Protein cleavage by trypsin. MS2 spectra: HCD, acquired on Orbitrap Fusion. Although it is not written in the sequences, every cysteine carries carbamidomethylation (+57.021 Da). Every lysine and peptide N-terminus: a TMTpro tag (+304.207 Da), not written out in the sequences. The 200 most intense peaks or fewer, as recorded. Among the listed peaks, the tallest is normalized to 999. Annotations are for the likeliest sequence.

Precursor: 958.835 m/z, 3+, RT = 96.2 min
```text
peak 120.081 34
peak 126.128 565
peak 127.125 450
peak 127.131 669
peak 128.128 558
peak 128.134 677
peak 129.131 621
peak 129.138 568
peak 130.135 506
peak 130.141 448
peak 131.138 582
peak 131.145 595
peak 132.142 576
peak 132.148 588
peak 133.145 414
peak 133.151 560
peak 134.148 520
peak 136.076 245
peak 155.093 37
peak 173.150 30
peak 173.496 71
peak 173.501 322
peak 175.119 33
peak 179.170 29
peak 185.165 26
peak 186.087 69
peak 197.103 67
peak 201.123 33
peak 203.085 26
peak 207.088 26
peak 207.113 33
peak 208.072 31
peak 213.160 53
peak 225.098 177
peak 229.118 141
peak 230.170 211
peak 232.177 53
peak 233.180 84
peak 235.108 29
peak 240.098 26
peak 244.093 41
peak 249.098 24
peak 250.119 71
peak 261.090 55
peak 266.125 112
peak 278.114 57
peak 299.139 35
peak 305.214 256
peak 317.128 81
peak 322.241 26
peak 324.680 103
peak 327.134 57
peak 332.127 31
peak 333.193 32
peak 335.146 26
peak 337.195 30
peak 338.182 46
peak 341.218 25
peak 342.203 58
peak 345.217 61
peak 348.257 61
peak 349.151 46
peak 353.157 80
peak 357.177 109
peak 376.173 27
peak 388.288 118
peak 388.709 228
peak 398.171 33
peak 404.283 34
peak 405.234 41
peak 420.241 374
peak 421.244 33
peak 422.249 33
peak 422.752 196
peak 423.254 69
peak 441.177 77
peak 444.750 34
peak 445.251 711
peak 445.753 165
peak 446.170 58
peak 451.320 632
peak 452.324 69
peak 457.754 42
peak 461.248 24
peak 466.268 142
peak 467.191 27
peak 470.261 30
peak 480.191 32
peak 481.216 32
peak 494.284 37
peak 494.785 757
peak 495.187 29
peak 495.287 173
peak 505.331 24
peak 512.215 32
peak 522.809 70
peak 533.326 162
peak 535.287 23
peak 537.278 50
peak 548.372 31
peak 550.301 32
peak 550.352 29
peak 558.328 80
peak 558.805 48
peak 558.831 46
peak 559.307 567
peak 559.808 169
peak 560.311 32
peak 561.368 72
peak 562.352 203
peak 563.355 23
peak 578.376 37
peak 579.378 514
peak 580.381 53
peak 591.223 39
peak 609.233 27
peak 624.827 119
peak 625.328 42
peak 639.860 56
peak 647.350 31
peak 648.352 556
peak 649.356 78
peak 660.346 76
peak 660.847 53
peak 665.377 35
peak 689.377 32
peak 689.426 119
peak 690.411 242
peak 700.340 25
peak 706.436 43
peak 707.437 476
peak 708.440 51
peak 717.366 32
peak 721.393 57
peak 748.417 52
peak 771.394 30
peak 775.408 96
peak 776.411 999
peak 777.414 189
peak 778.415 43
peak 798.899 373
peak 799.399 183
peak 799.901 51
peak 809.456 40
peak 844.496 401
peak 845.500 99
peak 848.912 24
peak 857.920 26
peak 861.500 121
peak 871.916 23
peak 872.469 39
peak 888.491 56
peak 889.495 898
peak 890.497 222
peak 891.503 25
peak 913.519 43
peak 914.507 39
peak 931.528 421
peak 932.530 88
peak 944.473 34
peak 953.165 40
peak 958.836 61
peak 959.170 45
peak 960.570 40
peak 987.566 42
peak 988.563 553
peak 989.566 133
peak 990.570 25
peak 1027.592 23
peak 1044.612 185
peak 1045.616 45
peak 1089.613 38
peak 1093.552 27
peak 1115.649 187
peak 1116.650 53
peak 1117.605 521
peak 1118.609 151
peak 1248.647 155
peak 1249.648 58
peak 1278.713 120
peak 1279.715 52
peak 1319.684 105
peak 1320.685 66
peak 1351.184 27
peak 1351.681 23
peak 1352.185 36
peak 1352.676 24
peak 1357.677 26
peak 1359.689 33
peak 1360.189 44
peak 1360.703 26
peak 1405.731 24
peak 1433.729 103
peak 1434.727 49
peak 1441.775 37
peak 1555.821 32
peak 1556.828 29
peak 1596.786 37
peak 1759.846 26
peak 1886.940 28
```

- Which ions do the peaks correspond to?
  126.128: reporter, 127.125: reporter, 127.131: reporter, 128.128: reporter, 128.134: reporter, 129.131: reporter, 129.138: reporter, 130.135: reporter, 130.141: reporter, 131.138: reporter, 131.145: reporter, 132.142: reporter, 132.148: reporter, 133.145: reporter, 133.151: reporter, 134.148: reporter, 136.076: Y immonium, 185.165: int LV-CO, 186.087: int AN, 197.103: int SH-CO, 201.123: int LS, 203.085: int MA, 207.088: int SH-H2O, 207.113: int YA-CO, 213.160: int LV, 225.098: int SH, 229.118: int LD, 235.108: int YA, 244.093: int DQ, 250.119: int NY-CO, 261.090: int EM, 266.125: int HQ, 278.114: int NY, 299.139: int YY-CO, 305.214: whole tag, 317.128: int MAN, 327.134: int YY, 332.127: int EMA, 335.146: int SHQ-H2O, 338.182: int LSH, 341.218: int QLV, 342.203: int LVE, 349.151: int ANY, 353.157: int SHQ, 357.177: int LDQ, 398.171: int YYA, 420.241: b1, 421.244: b1 iso1, 422.752: y4++, 423.254: y4++ iso1, 441.177: int NYY, 446.170: int EMAN, 451.320: y1, 452.324: y1 iso1, 457.754: y5-NH3++, 466.268: y5++, 470.261: int LDQL, 480.191: int MANY, 481.216: int SHQQ, 505.331: a2, 512.215: int ANYY, 522.809: y6++, 533.326: b2, 558.328: y7++, 558.831: y7++ iso1, 561.368: y2-H2O, 562.352: y2-NH3, 563.355: y2-NH3 iso1, 579.378: y2, 580.381: y2 iso1, 639.860: y8++, 648.352: b3, 649.356: b3 iso1, 689.426: y3-H2O, 690.411: y3-NH3, 707.437: y3, 708.440: y3 iso1, 721.393: y9++, 748.417: a4, 776.411: b4, 777.414: b4 iso1, 778.415: b4 iso2, 844.496: y4, 845.500: y4 iso1, 861.500: a5, 872.469: b5-NH3, 889.495: b5, 890.497: b5 iso1, 891.503: b5 iso2, 913.519: y5-H2O, 914.507: y5-NH3, 931.528: y5, 932.530: y5 iso1, 953.165: precursor-NH3+++, 958.836: precursor+++, 959.170: precursor+++ iso1, 960.570: a6, 988.563: b6, 989.566: b6 iso1, 990.570: b6 iso2, 1027.592: y6-NH3, 1044.612: y6, 1045.616: y6 iso1, 1089.613: a7, 1115.649: y7, 1116.650: y7 iso1, 1117.605: b7, 1118.609: b7 iso1, 1248.647: b8, 1249.648: b8 iso1, 1278.713: y8, 1279.715: y8 iso1, 1319.684: b9, 1320.685: b9 iso1, 1405.731: a10, 1433.729: b10, 1434.727: b10 iso1, 1441.775: y9, 1555.821: y10, 1556.828: y10 iso1, 1596.786: b11, 1759.846: b12, 1886.940: y13

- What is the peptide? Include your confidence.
  DLDQLVEMANYYALSHQQK, probability 99%

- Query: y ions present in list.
  y1, y2, y3, y4, y5, y6, y7, y8, y9, y10 and y13.

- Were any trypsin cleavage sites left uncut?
  No, none.

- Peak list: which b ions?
  b1, b2, b3, b4, b5, b6, b7, b8, b9, b10, b11 and b12.